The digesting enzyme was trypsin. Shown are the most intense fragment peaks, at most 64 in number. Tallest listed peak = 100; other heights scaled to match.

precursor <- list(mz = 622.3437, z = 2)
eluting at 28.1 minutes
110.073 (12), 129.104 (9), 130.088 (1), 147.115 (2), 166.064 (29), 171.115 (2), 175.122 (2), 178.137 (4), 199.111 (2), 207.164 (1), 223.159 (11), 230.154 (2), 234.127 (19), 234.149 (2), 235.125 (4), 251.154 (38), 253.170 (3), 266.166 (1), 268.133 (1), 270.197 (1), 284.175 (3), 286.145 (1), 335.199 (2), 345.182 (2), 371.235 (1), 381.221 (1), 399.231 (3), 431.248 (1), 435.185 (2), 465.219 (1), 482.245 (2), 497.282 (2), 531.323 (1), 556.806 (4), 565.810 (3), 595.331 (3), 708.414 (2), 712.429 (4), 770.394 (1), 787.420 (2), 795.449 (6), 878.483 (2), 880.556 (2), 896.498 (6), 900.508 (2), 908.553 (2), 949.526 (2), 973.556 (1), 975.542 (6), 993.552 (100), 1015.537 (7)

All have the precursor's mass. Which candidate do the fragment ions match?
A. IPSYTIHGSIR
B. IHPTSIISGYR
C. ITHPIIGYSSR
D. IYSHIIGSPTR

(B)

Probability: 99%
What each peak is:
* 175.122 = y1
* 482.245 = y4
* 595.331 = y5
* 708.414 = y6
* 795.449 = y7
* 896.498 = y8
* 993.552 = y9
* 497.282 = y9^2
* 565.810 = y10^2
* 251.154 = b2
* 465.219 = y4-NH3
* 878.483 = y8-H2O
* 975.542 = y9-H2O
* 556.806 = y10-H2O^2
* 431.248 = b4-H2O
* 223.159 = a2
* 171.115 = int PT-CO
* 199.111 = int PT
* 235.125 = int HP
* 268.133 = int PTS-H2O
* 286.145 = int PTS
* 371.235 = int IISG
* 399.231 = int PTSI
* 110.073 = imm(H)